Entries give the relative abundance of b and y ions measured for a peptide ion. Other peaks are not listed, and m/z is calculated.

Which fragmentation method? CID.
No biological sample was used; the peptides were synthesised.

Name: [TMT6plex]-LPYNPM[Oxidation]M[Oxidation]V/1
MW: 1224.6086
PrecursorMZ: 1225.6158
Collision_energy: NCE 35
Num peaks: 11
343.254 2 b1
412.157 2 y3
440.307 1 b2
509.210 18 y4
603.370 14 b3
623.253 8 y5
717.413 69 b4
814.466 3 b5
883.369 100 y7
961.501 7 b6
1108.537 13 b7

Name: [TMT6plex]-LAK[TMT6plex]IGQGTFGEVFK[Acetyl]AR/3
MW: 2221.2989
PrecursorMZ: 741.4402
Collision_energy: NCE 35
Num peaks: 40
246.156 2 y2
331.703 2 y5^2
343.254 21 b1
386.278 40 b3^2
414.291 12 b2
416.262 8 y3
442.820 37 b4^2
471.331 33 b5^2
498.269 1 y8^2
535.360 58 b6^2
563.330 48 y4
577.304 4 y10^2
614.395 59 b8^2
641.333 2 y11^2
662.398 39 y5
669.844 2 y12^2
687.929 44 b9^2
716.440 9 b10^2
726.386 17 y13^2
771.549 4 b3
780.961 100 b11^2
791.441 11 y6
830.495 54 b12^2
848.462 54 y7
884.633 7 b4
904.030 20 b13^2
905.015 30 y14^2
940.533 53 y15^2
941.655 34 b5
989.082 36 b14^2
995.531 29 y8
1024.601 65 b15^2
1069.713 3 b6
1096.579 9 y9
1153.600 38 y10
1227.782 2 b8
1281.659 6 y11
1338.680 15 y12
1451.764 5 y13
1659.983 2 b12

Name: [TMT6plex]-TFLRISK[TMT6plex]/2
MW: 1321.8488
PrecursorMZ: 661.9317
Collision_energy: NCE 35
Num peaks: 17
331.218 31 b1
366.750 4 y4^2
374.239 10 b4^2
376.276 53 y1
423.292 7 y5^2
463.308 55 y2
474.297 13 b6^2
478.286 29 b2
496.826 54 y6^2
576.392 100 y3
591.370 28 b3
732.493 19 y4
747.471 51 b4
845.577 21 y5
860.556 16 b5
947.588 29 b6
992.645 29 y6

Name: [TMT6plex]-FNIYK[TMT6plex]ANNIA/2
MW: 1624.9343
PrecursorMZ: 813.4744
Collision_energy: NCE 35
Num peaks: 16
377.239 5 b1
491.282 8 b2
562.847 15 b5^2
598.366 10 b6^2
604.366 8 b3
625.359 3 y9^2
655.387 29 b7^2
712.409 100 b8^2
767.429 7 b4
768.951 82 b9^2
859.520 11 y6
1022.583 13 y7
1124.687 3 b5
1135.667 3 y8
1195.724 2 b6
1249.710 8 y9